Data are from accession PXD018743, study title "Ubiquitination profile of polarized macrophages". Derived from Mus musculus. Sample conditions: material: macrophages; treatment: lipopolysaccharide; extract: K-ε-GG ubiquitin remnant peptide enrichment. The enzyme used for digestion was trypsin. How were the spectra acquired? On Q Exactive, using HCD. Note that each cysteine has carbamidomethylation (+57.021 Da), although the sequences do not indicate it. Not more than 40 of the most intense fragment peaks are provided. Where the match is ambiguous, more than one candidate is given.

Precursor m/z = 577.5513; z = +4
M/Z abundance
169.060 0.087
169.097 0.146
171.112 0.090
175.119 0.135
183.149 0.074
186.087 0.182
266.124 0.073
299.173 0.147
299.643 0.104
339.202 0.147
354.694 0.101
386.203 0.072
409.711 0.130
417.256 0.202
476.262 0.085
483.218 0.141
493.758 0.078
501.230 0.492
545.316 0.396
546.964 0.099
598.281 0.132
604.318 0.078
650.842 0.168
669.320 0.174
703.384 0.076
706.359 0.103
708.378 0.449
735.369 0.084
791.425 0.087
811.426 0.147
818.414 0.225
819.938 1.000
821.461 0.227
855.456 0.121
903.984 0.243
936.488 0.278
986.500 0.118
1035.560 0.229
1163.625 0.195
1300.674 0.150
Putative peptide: LGQSDPAPLQHQVDIYQK[GG]R (near certain)
Mods: a diglycine remnant of ubiquitin on K18
Formula: C100H159N31O32
Calculated mass: 2306.1767 Da
Precursor error: -0.3 ppm
Explained intensity: 86%
Bond coverage: 15 of 18
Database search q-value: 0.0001
Fragment ions:
  819.938 y12++
  501.230 b5+
  708.378 y4+
  545.316 y3+
  936.488 y6+
  903.984 y14++
  1035.560 y7+
  821.461 y5+
  417.256 y2+
  1163.625 y8+
  186.087 int. GQ
  669.320 b7+
  650.842 y9++
  1300.674 y9+
  811.426 y12-NH3++
  339.202 int. PLQ
  299.173 b3+
  169.097 int. PA
  483.218 b5-H2O+
  175.119 y1+
  598.281 b6+
  855.456 y13++
  706.359 y10-NH3++
  354.694 y4++
  546.964 y12+++
  171.112 b2+
  476.262 int. PLQH
  604.318 int. PLQHQ
  703.384 int. PLQHQV
  266.124 int. QH
  386.203 b4+